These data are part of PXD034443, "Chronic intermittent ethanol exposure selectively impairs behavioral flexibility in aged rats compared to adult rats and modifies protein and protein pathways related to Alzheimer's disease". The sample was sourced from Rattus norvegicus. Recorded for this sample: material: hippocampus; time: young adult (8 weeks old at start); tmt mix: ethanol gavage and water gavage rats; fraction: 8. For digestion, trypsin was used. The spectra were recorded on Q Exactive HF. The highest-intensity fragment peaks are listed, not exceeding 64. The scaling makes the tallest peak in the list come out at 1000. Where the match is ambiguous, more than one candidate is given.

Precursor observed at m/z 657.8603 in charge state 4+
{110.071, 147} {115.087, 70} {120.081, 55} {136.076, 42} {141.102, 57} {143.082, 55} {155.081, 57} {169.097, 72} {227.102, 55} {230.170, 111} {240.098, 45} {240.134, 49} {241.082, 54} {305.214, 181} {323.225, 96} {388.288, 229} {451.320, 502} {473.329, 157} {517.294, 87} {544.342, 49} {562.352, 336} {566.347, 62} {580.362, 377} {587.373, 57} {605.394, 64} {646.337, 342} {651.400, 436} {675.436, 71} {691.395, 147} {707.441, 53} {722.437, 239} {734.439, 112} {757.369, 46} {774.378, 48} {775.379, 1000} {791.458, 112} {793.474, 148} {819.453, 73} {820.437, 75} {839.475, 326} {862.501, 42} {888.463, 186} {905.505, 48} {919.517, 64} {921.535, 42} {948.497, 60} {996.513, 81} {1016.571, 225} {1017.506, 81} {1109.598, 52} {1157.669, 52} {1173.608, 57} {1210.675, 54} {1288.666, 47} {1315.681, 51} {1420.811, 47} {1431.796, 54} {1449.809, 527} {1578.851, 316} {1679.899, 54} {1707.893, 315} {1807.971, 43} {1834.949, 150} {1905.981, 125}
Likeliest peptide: (+304.21)-DPEEIEK(+304.21)EEQAAAEK(+304.21)
Chance of being right: 99%
Monoisotopic mass: 2627.4112 Da
Precursor mass error: +0.3 ppm
Intensity explained: 64%
Marked peaks: 451.32 (y1); 580.36 (y2); 651.40 (y3); 722.44 (y4); 793.47 (y5); 921.54 (y6); 517.29 (b2); 646.34 (b3); 775.38 (b4); 888.46 (b5); 1017.51 (b6); 1449.81 (b7); 1578.85 (b8); 1707.89 (b9); 562.35 (y2-H2O); 757.37 (b4-H2O); 1431.80 (b7-H2O); 1679.90 (a9); 115.09 (int. AA-CO); 143.08 (int. AA); 227.10 (int. PE); 675.44 (int. IEK(+304.21)); 691.40 (int. EK(+304.21)E); 819.45 (int. K(+304.21)EEQ); 820.44 (int. EK(+304.21)EE); 305.21 (cleaved tag)